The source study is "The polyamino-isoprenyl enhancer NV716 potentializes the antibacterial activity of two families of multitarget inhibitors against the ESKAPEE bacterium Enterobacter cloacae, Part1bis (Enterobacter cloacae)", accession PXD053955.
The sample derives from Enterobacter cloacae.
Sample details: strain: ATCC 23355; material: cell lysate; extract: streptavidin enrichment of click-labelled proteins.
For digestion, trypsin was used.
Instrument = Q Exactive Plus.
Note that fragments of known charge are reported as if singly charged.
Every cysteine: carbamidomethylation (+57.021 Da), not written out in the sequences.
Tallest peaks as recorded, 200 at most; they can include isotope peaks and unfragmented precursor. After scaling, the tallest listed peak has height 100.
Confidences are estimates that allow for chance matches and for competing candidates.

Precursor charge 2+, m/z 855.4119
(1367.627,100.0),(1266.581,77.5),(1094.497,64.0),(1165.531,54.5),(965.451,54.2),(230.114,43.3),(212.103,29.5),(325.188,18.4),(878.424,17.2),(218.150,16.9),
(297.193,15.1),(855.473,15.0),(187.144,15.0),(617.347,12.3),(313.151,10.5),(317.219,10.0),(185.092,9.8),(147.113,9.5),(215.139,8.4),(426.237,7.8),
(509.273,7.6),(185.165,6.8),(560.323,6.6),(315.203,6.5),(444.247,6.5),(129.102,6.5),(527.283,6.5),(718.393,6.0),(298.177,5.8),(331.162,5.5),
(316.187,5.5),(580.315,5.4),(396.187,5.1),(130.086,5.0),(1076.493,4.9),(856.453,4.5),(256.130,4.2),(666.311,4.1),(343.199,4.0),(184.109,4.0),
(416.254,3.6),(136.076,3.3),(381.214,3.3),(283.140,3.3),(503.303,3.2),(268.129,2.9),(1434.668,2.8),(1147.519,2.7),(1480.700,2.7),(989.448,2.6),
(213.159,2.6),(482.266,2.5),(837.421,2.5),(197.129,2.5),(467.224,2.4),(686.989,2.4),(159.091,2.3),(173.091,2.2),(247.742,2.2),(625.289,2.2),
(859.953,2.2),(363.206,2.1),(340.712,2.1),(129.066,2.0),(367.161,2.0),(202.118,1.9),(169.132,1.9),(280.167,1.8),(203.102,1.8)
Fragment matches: 147.113 [y1+] | 218.150 [y2+] | 317.219 [y3+] | 503.303 [y4+] | 560.323 [y5+] | 617.347 [y6+] | 718.393 [y7+] | 878.424 [y8+] | 965.451 [y9+] | 1094.497 [y10+] | 1165.531 [y11+] | 1266.581 [y12+] | 1367.627 [y13+] | 1480.700 [y14+] | 129.066 [b2+] | 230.114 [b3+] | 343.199 [b4+] | 444.247 [b5+] | 129.102 [y1-H2O+] | 130.086 [y1-NH3+] | 1076.493 [y10-H2O+] | 1147.519 [y11-H2O+] | 625.289 [y12-NH3++] | 212.103 [b3-H2O+] | 325.188 [b4-H2O+] | 426.237 [b5-H2O+] | 527.283 [b6-H2O+] | 202.118 [a3+] | 315.203 [a4+] | 416.254 [a5+] | 173.091 [internal-AT] | 185.092 [internal-TT-H2O] | 187.144 [internal-TI-CO] | 197.129 [internal-TI-H2O] | 203.102 [internal-TT] | 215.139 [internal-TI] | 298.177 [internal-TIT-H2O] | 316.187 [internal-TIT] | 159.091 [Imm-W]
Top candidate: GATITTAESCTGGWVAK - possible; or GATLTTAESCTGGWVAK - possible
Observed mass: 1708.809 Da